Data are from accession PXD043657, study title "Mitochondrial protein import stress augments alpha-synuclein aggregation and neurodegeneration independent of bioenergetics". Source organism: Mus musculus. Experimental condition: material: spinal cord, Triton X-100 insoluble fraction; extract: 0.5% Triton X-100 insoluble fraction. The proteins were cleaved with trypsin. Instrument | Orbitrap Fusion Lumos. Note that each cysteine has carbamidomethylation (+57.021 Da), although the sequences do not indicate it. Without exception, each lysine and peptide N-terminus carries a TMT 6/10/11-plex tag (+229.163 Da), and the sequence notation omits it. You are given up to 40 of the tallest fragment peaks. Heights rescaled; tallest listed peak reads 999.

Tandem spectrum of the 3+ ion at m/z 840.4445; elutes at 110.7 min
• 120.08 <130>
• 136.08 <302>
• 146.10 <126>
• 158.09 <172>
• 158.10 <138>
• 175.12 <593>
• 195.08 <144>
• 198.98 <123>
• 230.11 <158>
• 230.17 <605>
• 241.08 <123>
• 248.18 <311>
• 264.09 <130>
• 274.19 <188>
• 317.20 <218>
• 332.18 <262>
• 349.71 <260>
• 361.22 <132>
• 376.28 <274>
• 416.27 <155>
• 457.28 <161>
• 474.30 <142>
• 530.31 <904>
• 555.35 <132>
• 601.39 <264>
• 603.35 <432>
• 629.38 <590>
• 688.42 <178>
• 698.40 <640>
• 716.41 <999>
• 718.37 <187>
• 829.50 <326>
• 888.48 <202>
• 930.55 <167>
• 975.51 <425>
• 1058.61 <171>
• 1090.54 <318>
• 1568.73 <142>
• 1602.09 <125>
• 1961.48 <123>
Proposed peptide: SVNVSLTQEELDSGLDELSVR (confident, 99%)
Modified residues: only the fixed ones | Chemical formula: C103[13C]4H180N27[15N]O41 | Mass error: +6.0 ppm | Explained intensity: 75% | Cleavages seen: 17 of 20 | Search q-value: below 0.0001 | Protein match: PALM2-AKAP2 fusion protein (Pakap, O54931) | Location: 678-698 | Taxon: Mus musculus | Precursor neutral mass: 2518.312 Da | Residues the ladder does not order: E9-L11, G14-L15
Fragment assignments: 716.41 (b5+); 530.31 (b3+); 698.40 (b5-H2O+); 230.17 (whole tag); 175.12 (y1+); 629.38 (b4+); 603.35 (y5+); 975.51 (y9+); 829.50 (b6+); 1090.54 (y10+); 601.39 (a4+); 317.20 (b1+); 888.48 (y8+); 274.19 (y2+); 718.37 (y6+); 688.42 (a5+); 158.09 (y1-NH3+); 1058.61 (b8+); 930.55 (b7+); 457.28 (y4-NH3+); 230.11 (int TQ); 416.27 (b2+); 474.30 (y4+); 361.22 (y3+)